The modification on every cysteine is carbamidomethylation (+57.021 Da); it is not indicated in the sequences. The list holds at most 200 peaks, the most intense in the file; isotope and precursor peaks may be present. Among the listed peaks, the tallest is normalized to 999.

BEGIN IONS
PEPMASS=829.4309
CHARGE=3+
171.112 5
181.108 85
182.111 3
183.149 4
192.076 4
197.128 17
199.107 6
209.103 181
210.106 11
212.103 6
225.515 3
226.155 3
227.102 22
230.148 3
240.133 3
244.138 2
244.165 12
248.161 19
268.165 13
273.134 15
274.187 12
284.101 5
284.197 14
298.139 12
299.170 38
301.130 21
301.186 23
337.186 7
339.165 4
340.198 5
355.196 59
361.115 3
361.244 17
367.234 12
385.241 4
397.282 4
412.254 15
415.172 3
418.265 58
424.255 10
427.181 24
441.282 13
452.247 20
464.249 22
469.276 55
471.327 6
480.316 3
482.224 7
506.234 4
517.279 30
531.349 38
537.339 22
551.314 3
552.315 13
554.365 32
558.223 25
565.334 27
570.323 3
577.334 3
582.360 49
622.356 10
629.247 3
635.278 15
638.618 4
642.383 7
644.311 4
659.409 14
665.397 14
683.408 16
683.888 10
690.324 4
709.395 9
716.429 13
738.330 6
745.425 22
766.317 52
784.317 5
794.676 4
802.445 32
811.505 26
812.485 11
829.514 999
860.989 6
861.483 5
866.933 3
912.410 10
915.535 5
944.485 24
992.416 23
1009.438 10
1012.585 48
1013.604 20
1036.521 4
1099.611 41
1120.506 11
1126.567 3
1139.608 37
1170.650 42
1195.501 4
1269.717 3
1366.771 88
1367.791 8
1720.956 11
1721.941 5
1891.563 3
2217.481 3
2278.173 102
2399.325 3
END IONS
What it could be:
  HAPAEEMPEKPVASPLGPALYGPK, 0.99
Calculated mass: 2485.2675 Da
Bond coverage: 17 of 23
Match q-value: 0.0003
Organism: Homo sapiens
Interpreted peaks: 244.165 (y2+); 301.186 (y3+); 464.249 (y4+); 577.334 (y5+); 745.425 (y7+); 802.445 (y8+); 915.535 (y9+); 1012.585 (y10+); 1099.611 (y11+); 1170.650 (y12+); 1269.717 (y13+); 1366.771 (y14+); 683.888 (y14++); 1720.956 (y17+); 860.989 (y17++); 2278.173 (y22+); 209.103 (b2+); 506.234 (b5+); 635.278 (b6+); 766.317 (b7+); 992.416 (b9+); 1120.506 (b10+); 226.155 (y2-H2O+); 181.108 (a2+); 171.112 (VA internal); 197.128 (PV internal); 199.107 (PE-CO internal); 227.102 (PE internal); 240.133 (APA internal); 268.165 (PVA internal); 298.139 (PAE internal); 337.186 (PEK-H2O internal); 355.196 (PEK internal); 427.181 (PAEE internal); 452.247 (PEKP internal); 551.314 (PEKPV internal); 558.223 (PAEEM internal); 565.334 (PVASPL internal); 622.356 (PEKPVA internal); 182.111 (a2+ iso1); 210.106 (b2+ iso1); 861.483 (y17++ iso1)

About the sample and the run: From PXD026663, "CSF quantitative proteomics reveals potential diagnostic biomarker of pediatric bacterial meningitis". The biological material was derived from Homo sapiens. CSF 50 ul, RapigestSF denaturation, DTT reduction, IAM alkylation, overnight trypsin digestion, desalting; nanoLC (EASY-nLC 1000) Q Exactive Plus, 120 min gradient, DDA HCD. Enzymatic digestion was performed using trypsin. Fragments with a clear isotope pattern were recalculated as singly charged ions.